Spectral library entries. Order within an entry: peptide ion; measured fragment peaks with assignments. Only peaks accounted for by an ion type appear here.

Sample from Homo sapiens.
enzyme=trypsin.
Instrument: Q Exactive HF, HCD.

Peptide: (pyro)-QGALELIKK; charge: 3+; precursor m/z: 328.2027
129.102 100 y1-H2O
130.087 15 y1-NH3
141.066 9 a2
147.113 27 y1
169.061 11 b2
194.650 5 y3++
212.104 4 a3
240.097 4 b3
251.191 7 y4++
257.198 10 y2-H2O
258.182 5 y2-NH3
275.208 45 y2
306.708 11 y5-H2O++
356.217 4 internal LEL
372.255 8 y6++
388.292 22 y3
436.285 3 y8++
501.377 21 y4
612.409 6 y5-H2O
630.416 17 y5
743.504 3 y6
Certainty: 99%

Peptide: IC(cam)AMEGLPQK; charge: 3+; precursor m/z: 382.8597
129.102 37 y1-H2O
130.086 15 y1-NH3
133.043 7 immonium C(cam)
147.113 18 y1
186.616 20 y3++
257.161 17 y2-H2O
258.144 29 y2-NH3
274.122 19 b2
275.171 13 y2
318.111 11 internal MEG
345.159 46 b3
354.215 6 y3-H2O
355.198 3 y3-NH3
363.114 10 internal C(cam)AM
372.224 100 y3
389.148 3 internal AMEG
476.200 7 b4
542.330 9 y5
Certainty: 99%

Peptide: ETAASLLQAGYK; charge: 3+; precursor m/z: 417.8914
129.102 58 y1-H2O
130.087 35 y1-NH3
136.076 95 immonium Y
143.082 9 internal AA
147.113 71 y1
155.082 12 internal TA-H2O
159.076 9 internal AS
173.092 9 internal TA
173.129 24 internal SL-CO
200.103 10 internal QA
201.124 16 internal SL
212.103 17 internal AAS-H2O
213.087 20 b2-H2O
230.113 14 internal AAS
242.150 15 internal LQ
284.125 38 b3-H2O
310.176 33 y2
355.159 27 b4-H2O
367.198 62 y3
438.235 100 y4
442.193 34 b5-H2O
460.203 10 b5
549.268 84 y5-NH3
555.277 18 b6-H2O
566.294 49 y5
679.376 51 y6
Certainty: 99%

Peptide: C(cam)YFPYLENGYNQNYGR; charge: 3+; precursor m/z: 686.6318
120.081 19 immonium F
133.043 12 a1
136.076 100 immonium Y
172.072 6 internal NG
175.119 15 y1
215.113 5 y2-NH3
226.083 17 internal EN-H2O
232.140 28 y2
233.128 27 internal PY-CO
243.108 8 internal NQ
243.134 8 internal LE
244.091 5 internal EN
245.128 7 internal FP
261.122 34 internal PY
278.115 5 internal YN
296.106 78 a2
324.101 47 b2
374.207 17 internal PYL
395.202 24 y3
408.191 7 internal YFP
443.176 5 a3
471.169 51 b3
492.223 9 y4-NH3
503.251 12 internal PYLE
509.245 30 y4
568.221 10 b4
637.304 26 y5
674.310 10 internal PYLENG
703.293 7 a5
731.285 14 b5
734.320 21 y6-NH3
751.347 86 y6
816.370 6 a6
844.369 11 b6
914.412 20 y7
954.412 6 y8-NH3
971.429 31 y8
973.415 6 b7
1068.448 8 y9-NH3
1085.475 29 y9
1196.510 6 y10-H2O
1197.492 11 y10-NH3
1214.514 11 y10
Certainty: 99%

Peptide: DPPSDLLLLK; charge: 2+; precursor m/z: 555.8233
129.102 14 y1-H2O
130.086 10 y1-NH3
147.113 14 y1
185.092 100 a2
199.181 5 internal LL-CO
213.087 22 b2
227.176 6 internal LL
242.186 4 y2-H2O
260.197 12 y2
292.129 4 b3-H2O
300.120 15 internal PSD
310.138 5 b3
316.149 3 internal SDL
340.259 4 internal LLL
373.280 11 y3
397.172 3 b4
413.203 18 internal PSDL
429.233 5 internal SDLL
449.783 9 y8++
455.283 3 internal DLLL
486.365 8 y4
526.287 29 internal PSDLL
599.449 8 y5
639.371 25 internal PSDLLL
714.475 6 y6
801.510 16 y7
898.560 72 y8
Certainty: 99%